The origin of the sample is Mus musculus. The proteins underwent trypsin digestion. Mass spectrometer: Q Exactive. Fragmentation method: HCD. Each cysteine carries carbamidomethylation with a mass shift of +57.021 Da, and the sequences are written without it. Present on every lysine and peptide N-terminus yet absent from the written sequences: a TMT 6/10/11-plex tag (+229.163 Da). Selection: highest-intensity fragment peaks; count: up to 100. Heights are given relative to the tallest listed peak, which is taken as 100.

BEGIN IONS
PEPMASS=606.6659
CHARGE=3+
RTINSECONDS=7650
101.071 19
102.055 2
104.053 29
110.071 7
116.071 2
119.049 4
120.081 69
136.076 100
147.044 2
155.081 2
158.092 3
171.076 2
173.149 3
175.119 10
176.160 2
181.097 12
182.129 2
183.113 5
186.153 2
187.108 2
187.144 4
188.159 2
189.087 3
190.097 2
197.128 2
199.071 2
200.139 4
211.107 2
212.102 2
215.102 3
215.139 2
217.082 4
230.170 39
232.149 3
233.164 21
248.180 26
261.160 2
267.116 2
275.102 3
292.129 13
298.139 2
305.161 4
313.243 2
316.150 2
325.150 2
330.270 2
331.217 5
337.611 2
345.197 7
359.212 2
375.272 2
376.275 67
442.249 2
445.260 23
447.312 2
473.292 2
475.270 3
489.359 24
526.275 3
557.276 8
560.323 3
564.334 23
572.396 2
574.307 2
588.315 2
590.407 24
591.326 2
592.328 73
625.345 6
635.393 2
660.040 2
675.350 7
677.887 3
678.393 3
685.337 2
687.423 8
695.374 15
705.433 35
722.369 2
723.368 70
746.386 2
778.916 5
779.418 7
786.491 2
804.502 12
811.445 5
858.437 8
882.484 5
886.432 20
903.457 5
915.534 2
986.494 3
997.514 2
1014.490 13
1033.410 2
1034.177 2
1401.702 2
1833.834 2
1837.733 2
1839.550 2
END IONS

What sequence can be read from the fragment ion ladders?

Charge 3+ and m/z 606.6659 put the neutral mass of the precursor at 1816.976 Da.

y series, read from the C-terminus, beginning at water plus a proton (19.018):
y1 376.275: +357.257 = K(+229.16)
y2 489.359: +113.084 = L/I
y3 590.407: +101.048 = T
y4 705.433: +115.026 = D
y5 804.502: +99.069 = V
From: last y ion; to: whole peptide (MH+); difference: 1013.48 = a gap (residues unknown)

b series from the N-terminal end, starting value H+ (1.007):
b1 331.217: +330.210 = T with the terminal +229.16
b2 445.260: +114.043 = N
b3 592.328: +147.068 = F
b4 723.368: +131.040 = M
b5 886.432: +163.064 = Y
b6 1014.490: +128.058 = Q

This spectrum was matched to TNFMYQVDTLK, which has a computed mass of 1816.980 Da. These steps cannot tell L from I.

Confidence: 0.99
Peak assignments: 101.071 is immonium Q, 104.053 is immonium M, 120.081 is immonium F, 136.076 is immonium Y, 187.108 is int VD-CO, 187.144 is int TL-CO, 189.087 is int DT-CO, 197.128 is int TL-H2O, 199.071 is int DT-H2O, 215.102 is int VD, 215.139 is int TL, 217.082 is int DT, 230.170 is tag ion, 292.129 is int YQ, 298.139 is int VDT-H2O, 316.150 is int VDT, 331.217 is b_1, 376.275 is y_1, 445.260 is b_2, 489.359 is y_2, 564.334 is a_3, 572.396 is y_3-H2O, 590.407 is y_3, 592.328 is b_3, 687.423 is y_4-H2O, 695.374 is a_4, 705.433 is y_4, 723.368 is b_4, 786.491 is y_5-H2O, 804.502 is y_5, 858.437 is a_5, 886.432 is b_5, 915.534 is y_6-NH3, 986.494 is a_6, 1014.490 is b_6